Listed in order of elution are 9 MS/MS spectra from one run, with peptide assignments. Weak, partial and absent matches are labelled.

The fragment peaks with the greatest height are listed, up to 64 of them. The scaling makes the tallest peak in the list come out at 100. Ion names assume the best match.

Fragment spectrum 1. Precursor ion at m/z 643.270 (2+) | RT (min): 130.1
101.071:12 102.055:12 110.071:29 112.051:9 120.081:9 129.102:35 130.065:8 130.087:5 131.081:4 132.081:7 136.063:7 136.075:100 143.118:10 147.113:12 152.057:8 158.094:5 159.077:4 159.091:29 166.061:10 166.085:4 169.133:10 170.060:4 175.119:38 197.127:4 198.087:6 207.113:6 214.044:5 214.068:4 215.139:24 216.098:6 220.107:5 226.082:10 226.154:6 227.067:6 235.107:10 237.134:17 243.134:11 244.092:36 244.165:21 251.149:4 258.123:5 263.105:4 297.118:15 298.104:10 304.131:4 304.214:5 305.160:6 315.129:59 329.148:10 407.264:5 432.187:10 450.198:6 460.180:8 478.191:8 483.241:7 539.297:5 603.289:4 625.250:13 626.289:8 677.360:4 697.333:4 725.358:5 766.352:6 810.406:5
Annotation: 175.119 -> y1 +R; 603.289 -> y5; 766.352 -> y6 +Y; 159.077 -> b2 +SA; 216.098 -> b3 +G; 158.094 -> y1-NH3; 198.087 -> b3-H2O; 131.081 -> a2; 102.055 -> E immonium; 136.075 -> Y immonium
Peptide candidates: {"SAGC[Carboxymethyl]AAYMAPER via the M+1 peak": "low, 50%"}

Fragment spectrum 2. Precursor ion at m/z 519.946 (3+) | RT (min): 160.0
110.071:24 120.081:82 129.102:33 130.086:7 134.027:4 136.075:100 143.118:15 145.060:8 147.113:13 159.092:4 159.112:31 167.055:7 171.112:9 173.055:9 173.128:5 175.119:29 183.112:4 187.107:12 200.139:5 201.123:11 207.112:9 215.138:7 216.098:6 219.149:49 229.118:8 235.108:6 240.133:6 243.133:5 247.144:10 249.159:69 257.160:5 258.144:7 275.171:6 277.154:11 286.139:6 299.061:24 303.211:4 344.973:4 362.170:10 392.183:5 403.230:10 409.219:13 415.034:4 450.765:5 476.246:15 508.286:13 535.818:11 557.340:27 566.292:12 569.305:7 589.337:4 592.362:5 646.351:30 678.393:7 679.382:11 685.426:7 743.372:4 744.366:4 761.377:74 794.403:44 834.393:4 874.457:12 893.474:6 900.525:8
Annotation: 175.119 -> y1 +R; 557.340 -> y5; 900.525 -> y8 +SQK; 450.765 -> y8^2; 535.818 -> y10^2 +GI; 592.362 -> y11^2 +L; 173.055 -> b2 +N[Deamidated]G; 145.060 -> a2
Peptide candidates: {"N[Deamidated]GSDLGISQKPTAIR": "fairly high, 85%"}
Molecular formula: C65H112N20O24
Theoretical neutral mass: 1556.8158 Da
Backbone bonds with an ion: 6 of 14
From protein: Reticulon (RTN3, F6XMV5)

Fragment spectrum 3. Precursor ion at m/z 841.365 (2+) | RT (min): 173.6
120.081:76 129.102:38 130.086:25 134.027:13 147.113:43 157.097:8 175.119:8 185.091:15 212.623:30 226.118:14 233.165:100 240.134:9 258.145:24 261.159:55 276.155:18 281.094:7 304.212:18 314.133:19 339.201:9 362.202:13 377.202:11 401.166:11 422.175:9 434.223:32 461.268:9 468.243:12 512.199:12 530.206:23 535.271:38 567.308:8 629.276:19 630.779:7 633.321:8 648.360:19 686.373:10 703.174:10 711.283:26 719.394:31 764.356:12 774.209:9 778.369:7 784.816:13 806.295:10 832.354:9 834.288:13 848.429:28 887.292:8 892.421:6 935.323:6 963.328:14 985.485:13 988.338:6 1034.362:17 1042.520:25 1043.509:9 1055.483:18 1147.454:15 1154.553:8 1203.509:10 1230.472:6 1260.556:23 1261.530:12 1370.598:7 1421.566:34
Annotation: 147.113 -> y1 +K; 276.155 -> y2 +E; 377.202 -> y3 +T; 434.223 -> y4 +G; 535.271 -> y5 +T; 648.360 -> y6 +L; 719.394 -> y7 +A; 848.429 -> y8 +E; 985.485 -> y9 +H; 1042.520 -> y10 +G; 1203.509 -> y11 +C[Carboxymethyl]; 1260.556 -> y12 +G; 630.779 -> y12^2; 1421.566 -> y13 +C[Carboxymethyl]; 711.283 -> y13^2; 784.816 -> y14^2 +F; 261.159 -> b2 +LF; 422.175 -> b3 +C[Carboxymethyl]; 834.288 -> b7; 963.328 -> b8 +E; 1034.362 -> b9 +A; 1147.454 -> b10 +L; 129.102 -> y1-H2O; 130.086 -> y1-NH3; 258.145 -> y2-H2O; 1230.472 -> b11-H2O; 233.165 -> a2; 806.295 -> a7; 832.354 -> precursor-H2O^2; 120.081 -> F immonium
Peptide candidates: {"LFC[Carboxymethyl]GC[Carboxymethyl]GHEALTGTEK": "high, 99%"}
Molecular formula: C70H108N18O26S2
Theoretical neutral mass: 1680.7124 Da
Backbone bonds with an ion: 14 of 14

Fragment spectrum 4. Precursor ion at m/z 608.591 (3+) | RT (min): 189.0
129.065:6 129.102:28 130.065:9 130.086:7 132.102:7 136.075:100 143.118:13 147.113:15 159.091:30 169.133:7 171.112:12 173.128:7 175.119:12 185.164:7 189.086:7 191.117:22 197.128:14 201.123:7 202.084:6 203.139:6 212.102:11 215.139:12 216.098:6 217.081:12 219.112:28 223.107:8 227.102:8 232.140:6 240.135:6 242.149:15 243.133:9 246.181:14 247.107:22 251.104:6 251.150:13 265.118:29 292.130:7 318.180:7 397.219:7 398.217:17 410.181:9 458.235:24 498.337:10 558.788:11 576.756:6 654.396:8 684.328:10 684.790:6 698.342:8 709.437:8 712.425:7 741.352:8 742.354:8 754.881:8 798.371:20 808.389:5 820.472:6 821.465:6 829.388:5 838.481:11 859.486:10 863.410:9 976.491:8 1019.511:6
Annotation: 132.102 -> y1 +I; 397.219 -> y3 +HQ; 808.389 -> y6 +HC[Carboxymethyl]I; 576.756 -> y10^2; 684.790 -> y12^2 +SE; 242.149 -> y2-H2O; 243.133 -> y2-NH3; 265.118 -> a2; 136.075 -> Y immonium
Peptide candidates: {"EYYSEADASHC[Carboxymethyl]IHQI": "medium, 70%"}

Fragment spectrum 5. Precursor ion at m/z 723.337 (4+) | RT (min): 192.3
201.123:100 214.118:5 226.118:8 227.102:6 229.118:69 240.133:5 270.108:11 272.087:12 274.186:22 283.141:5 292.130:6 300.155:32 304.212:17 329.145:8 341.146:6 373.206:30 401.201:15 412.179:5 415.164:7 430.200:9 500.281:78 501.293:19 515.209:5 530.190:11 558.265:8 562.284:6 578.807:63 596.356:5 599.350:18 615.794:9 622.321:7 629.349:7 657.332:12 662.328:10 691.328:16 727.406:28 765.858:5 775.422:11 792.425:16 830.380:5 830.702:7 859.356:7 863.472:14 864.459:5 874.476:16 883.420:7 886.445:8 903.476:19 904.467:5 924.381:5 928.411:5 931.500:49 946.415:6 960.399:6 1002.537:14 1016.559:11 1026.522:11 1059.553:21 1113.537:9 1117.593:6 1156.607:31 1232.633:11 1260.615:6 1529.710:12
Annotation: 373.206 -> y3 +PEK; 792.425 -> y6 +YQK; 1026.522 -> y8 +YA; 1260.615 -> y10 +FS; 1529.710 -> y13 +PGD; 830.380 -> y23^3; 229.118 -> b2 +DL; 300.155 -> b3 +A; 401.201 -> b4 +T; 201.123 -> a2; 270.108 -> PGD internal; 415.164 -> PGME internal; 530.190 -> PGMED internal
Peptide candidates: {"DLATPGMEDSGGKTPGDFSYAYQKPEK via the M+1 peak": "fairly high, 90%"}
Molecular formula: C126H189N31O45S
Theoretical neutral mass: 2888.3175 Da
Backbone bonds with an ion: 8 of 26
From protein: Microtubule associated protein 1B (MAP1B, F6RH40)

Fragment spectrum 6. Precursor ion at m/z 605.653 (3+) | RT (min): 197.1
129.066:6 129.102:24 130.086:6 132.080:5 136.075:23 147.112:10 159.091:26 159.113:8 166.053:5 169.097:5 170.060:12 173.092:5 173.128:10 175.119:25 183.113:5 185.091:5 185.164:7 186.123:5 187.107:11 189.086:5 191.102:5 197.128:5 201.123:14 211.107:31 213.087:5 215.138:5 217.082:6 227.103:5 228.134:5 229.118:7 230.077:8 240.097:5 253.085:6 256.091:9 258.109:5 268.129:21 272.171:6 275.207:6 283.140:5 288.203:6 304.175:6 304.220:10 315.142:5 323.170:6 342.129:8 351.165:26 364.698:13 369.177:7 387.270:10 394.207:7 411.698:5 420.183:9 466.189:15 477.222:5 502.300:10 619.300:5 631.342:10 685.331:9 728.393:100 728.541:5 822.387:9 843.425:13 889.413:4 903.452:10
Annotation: 147.112 -> y1 +K; 275.207 -> y2 +K; 619.300 -> y5 +NN[Deamidated]D; 903.452 -> y8 +GNI; 315.142 -> b2 +WQ; 129.102 -> y1-H2O; 130.086 -> y1-NH3; 187.107 -> y3-NH3^2; 159.091 -> W immonium
Peptide candidates: {"WQVTAINVGNINN[Deamidated]DKK": "very low, 35%", "WQVTAINVGNIN[Deamidated]NDKK": "very low, 35%"}

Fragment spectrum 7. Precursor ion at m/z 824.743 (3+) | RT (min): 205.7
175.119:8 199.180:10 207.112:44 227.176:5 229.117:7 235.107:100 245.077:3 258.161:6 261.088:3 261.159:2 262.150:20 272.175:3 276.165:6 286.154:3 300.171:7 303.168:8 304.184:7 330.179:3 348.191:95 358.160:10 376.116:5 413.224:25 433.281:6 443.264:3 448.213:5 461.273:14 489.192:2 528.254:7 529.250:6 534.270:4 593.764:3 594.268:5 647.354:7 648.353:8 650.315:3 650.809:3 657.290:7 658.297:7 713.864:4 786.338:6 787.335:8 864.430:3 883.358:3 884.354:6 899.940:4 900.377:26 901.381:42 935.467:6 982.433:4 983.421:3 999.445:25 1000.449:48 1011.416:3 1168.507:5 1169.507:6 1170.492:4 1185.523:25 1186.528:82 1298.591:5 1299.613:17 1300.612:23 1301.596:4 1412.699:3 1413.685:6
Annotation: 175.119 -> y1 +R; 262.150 -> y2 +S; 448.213 -> y4 +AD; 713.864 -> y13^2; 864.430 -> y16^2 +ATE; 899.940 -> y17^2 +A; 935.467 -> y18^2 +A; 229.117 -> b2 +LD; 358.160 -> b3 +E
Peptide candidates: {"LDEMLAAATEPTLRPDIADADSR via the M+1 peak": "fairly high, 90%"}
Molecular formula: C103H171N29O39S
Theoretical neutral mass: 2470.2010 Da
Backbone bonds with an ion: 9 of 22
From protein: SH3 and multiple ankyrin repeat domains protein 3 (SHANK3, A0A5F4W1V6)

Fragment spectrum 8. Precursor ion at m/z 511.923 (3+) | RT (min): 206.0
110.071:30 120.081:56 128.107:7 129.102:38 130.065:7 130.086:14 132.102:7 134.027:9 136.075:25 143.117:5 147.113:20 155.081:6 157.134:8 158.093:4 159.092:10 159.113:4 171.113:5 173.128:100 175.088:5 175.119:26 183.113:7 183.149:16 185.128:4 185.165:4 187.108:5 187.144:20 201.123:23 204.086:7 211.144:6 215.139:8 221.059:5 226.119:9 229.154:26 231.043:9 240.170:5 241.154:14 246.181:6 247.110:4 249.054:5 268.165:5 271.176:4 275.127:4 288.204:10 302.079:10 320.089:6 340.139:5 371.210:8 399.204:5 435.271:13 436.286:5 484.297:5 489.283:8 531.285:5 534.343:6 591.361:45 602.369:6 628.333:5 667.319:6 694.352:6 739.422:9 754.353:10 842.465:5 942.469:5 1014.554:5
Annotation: 147.113 -> y1 +K; 246.181 -> y2 +V; 489.283 -> y4 +GW; 602.369 -> y5 +L; 739.422 -> y6 +H; 1014.554 -> y8 +FQ; 667.319 -> y11^2 +C[Carboxymethyl]SA; 201.123 -> b2 +TV; 129.102 -> y1-H2O; 130.086 -> y1-NH3; 229.154 -> y2-NH3; 183.113 -> b2-H2O; 173.128 -> a2; 143.117 -> LG-CO internal; 171.113 -> LG internal; 221.059 -> C[Carboxymethyl]S-CO internal; 231.043 -> C[Carboxymethyl]S-H2O internal; 249.054 -> C[Carboxymethyl]S internal; 302.079 -> C[Carboxymethyl]SA-H2O internal; 320.089 -> C[Carboxymethyl]SA internal; 110.071 -> H immonium; 120.081 -> F immonium; 159.092 -> W immonium
Peptide candidates: {"TVC[Carboxymethyl]SAFQHLGWVK": "high, 99%"}
Molecular formula: C70H104N18O19S
Theoretical neutral mass: 1532.7446 Da
Backbone bonds with an ion: 7 of 12
From protein: Glutathione S-transferase 3, mitochondrial (MGST3, U3F5B8)

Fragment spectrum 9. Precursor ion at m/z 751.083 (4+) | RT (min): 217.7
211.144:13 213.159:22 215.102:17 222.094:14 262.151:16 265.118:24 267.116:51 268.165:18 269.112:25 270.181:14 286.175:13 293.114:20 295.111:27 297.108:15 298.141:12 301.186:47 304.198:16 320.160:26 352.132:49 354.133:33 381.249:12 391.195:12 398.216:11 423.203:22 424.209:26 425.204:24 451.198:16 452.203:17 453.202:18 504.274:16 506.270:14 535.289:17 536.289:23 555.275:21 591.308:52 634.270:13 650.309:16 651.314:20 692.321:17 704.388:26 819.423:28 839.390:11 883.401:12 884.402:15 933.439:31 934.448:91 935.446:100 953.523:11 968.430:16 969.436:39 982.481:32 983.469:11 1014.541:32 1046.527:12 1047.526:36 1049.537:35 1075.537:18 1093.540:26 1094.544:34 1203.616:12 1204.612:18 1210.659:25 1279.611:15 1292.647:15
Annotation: 969.436 -> y8; 1292.647 -> y11 +PLI; 692.321 -> b6; 839.390 -> b7 +F; 968.430 -> b8 +E
Peptide candidates: {"DGKDYIFEVM[Oxidation]DC[Carboxymethyl]SMPLIGEHQVEDR via the M+1 peak": "very low, 30%", "DGKDYIFEVMDC[Carboxymethyl]SM[Oxidation]PLIGEHQVEDR via the M+1 peak": "very low, 30%"}

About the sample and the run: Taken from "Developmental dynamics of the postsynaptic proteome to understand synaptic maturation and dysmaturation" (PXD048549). The study's record names Callithrix jacchus and Mus musculus. Recorded for this sample: health: normal; time: adult; extract: postsynaptic density fraction. Protein cleavage by trypsin. Note that the data were acquired on Q Exactive HF-X with HCD fragmentation.